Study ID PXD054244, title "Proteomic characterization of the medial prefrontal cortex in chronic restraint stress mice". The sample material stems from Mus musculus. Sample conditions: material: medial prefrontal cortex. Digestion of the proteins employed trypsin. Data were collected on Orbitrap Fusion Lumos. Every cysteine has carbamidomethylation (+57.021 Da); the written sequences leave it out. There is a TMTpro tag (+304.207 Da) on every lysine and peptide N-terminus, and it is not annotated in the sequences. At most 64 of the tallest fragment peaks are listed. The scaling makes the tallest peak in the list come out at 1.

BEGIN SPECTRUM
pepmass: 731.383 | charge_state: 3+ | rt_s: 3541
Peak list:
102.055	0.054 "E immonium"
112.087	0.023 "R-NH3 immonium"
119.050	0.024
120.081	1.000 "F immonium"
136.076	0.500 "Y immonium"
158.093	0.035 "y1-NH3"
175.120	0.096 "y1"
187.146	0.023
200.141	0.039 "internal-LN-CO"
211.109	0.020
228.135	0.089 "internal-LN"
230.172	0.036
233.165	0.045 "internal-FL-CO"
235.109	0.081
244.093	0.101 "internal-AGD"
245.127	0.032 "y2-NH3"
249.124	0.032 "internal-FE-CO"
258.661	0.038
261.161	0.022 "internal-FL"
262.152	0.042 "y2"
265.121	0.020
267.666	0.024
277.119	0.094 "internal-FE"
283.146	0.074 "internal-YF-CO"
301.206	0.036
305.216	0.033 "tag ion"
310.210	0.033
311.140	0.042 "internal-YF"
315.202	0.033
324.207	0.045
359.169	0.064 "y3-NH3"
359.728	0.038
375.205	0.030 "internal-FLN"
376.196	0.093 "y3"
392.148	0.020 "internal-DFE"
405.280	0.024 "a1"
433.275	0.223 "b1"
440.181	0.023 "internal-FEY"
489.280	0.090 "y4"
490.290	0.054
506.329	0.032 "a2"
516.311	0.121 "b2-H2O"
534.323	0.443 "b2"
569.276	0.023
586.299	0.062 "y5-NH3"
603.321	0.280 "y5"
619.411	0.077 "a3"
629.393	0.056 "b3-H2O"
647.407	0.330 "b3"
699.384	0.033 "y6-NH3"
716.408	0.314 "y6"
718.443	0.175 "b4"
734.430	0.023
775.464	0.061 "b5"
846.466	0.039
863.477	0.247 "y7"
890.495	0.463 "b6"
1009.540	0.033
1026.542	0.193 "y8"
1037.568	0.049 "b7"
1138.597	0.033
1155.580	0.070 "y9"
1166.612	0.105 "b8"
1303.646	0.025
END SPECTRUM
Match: QTIAGDFEYFLNLNSR
Posterior probability: 99%
Mods: only the fixed ones
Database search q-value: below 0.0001
Neutral mass: 2191.127 Da
Order not shown by the fragments: none